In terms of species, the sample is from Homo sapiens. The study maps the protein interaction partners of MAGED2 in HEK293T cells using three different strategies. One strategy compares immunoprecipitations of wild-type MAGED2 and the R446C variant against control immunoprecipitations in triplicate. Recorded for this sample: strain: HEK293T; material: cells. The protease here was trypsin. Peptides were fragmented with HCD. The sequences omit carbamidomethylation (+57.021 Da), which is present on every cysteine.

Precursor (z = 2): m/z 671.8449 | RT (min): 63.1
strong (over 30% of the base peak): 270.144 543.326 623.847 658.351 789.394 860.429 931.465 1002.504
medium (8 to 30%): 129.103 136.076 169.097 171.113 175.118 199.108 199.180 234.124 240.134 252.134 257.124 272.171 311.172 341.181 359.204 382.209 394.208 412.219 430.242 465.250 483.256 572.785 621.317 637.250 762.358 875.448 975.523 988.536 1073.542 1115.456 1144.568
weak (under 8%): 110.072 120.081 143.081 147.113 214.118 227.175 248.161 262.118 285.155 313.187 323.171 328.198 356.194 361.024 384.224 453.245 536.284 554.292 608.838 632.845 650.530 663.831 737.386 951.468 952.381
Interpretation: TPAAAAAMN(+0.98)LASPR
Est. probability: 0.99
Formula: C56H95N17O19S
Monoisotopic mass: 1341.6711 Da
Error: +3.1 ppm
Protein's organism: Homo sapiens
Neutral mass: 1341.675 Da
Fragment matches: int. AA 143.081, int. PA 169.097, a2+ 171.113, y1+ 175.118, b2+ 199.108, int. AAA 214.118, int. PAA 240.134, b3-H2O+ 252.134, b3+ 270.144, y2+ 272.171, int. AAAA 285.155, int. PAAA 311.172, a4+ 313.187, b4-H2O+ 323.171, b4+ 341.181, y3+ 359.204, int. PAAAA 382.209, a5+ 384.224, b5-H2O+ 394.208, b5+ 412.219, y4+ 430.242, int. PAAAAA 453.245, b6-H2O+ 465.250, b6+ 483.256, b7-H2O+ 536.284, y5+ 543.326, b7+ 554.292, y12++ 572.785, y13++ 621.317, y6+ 658.351, y7+ 789.394, y8+ 860.429, y9+ 931.465, y10+ 1002.504, y11+ 1073.542, y12+ 1144.568